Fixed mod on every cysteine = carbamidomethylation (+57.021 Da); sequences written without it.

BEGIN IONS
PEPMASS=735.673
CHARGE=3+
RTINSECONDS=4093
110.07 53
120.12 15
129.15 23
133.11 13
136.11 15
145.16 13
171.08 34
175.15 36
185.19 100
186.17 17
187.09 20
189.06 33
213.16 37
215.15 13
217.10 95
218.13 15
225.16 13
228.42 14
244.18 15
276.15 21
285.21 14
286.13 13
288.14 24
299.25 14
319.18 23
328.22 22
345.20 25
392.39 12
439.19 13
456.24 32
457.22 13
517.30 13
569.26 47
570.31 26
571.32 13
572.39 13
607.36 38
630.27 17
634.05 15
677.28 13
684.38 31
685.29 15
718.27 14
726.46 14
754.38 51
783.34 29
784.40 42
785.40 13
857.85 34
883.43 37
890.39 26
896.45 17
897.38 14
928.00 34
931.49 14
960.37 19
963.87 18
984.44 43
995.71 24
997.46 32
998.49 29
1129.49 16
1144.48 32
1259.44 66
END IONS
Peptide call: TDAGM[Oxidation]FDVSHMTIVDLHGSR
Estimated probability: 80%
Also possible: TDAGMFDVSHM[Oxidation]TIVDLHGSR 20%
These differ only in where the modification sits.
What each peak is (best match):
m/z 175.15: y1
m/z 319.18: y3
m/z 456.24: y4
m/z 569.26: y5
m/z 285.21: y5++
m/z 684.38: y6
m/z 783.34: y7
m/z 392.39: y7++
m/z 896.45: y8
m/z 997.46: y9
m/z 726.46: y13++
m/z 857.85: y15++
m/z 217.10: b2
m/z 288.14: b3
m/z 345.20: b4
m/z 754.38: b7
m/z 244.18: y2-H2O
m/z 439.19: y4-NH3
m/z 189.06: a2
m/z 110.07: immonium H
m/z 120.12: immonium F
m/z 457.22: y4 isotope
m/z 685.29: y6 isotope

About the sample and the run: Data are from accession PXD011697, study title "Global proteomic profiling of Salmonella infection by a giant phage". Sample organism: Salmonella phage SPN3US. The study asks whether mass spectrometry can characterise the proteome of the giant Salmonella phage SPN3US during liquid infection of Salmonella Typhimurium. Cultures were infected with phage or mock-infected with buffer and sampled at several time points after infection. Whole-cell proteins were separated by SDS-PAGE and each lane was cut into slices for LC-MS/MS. Sample details: material: cells; medium: M9CA medium with glucose. Proteins were digested with trypsin. The instrument in this experiment was Orbitrap Fusion Lumos. Fragment tolerance: 0.5 m/z.